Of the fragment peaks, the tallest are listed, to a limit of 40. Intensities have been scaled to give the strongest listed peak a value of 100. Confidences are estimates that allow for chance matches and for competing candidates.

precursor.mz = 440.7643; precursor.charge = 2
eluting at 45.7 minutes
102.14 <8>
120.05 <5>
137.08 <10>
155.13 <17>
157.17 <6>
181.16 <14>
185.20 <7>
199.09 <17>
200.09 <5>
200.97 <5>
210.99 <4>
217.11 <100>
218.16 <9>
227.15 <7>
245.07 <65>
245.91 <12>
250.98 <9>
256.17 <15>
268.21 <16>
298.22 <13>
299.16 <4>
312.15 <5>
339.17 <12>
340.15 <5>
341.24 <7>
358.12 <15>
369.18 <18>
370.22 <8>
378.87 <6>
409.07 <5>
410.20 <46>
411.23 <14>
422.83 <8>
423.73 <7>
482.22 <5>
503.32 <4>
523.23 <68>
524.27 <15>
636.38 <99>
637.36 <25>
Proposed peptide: DELLAAIK(+8), 0.99
Mods: a heavy SILAC label on K8
Molecular formula: C33[13C]6H69N7[15N]2O13
Monoisotopic mass: 879.5157 Da
Mass error: -1.9 ppm
Backbone bonds with an ion: 6 of 7
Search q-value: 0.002
Neutral mass: 879.514 Da
Order not fixed by the main ion series: D1-E2
Annotation:
mz,ion
155.13,y1
268.21,y2
339.17,y3
410.20,y4
523.23,y5
636.38,y6
245.07,b2
358.12,b3
137.08,y1-H2O
227.15,b2-H2O
217.11,a2
411.23,y4 isotope
524.27,y5 isotope
637.36,y6 isotope

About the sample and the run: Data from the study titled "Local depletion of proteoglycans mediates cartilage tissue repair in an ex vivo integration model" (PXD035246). Sample origin: Sus scrofa domesticus. Sample details: material: articular cartilage explant; medium: SILAC DMEM with 10% dialyzed FBS, heavy arginine and lysine. Cleavage enzyme: trypsin. Tandem mass spectra were obtained on Orbitrap Fusion Lumos by means of HCD fragmentation. The fragment scans are low resolution (about ±0.5 m/z).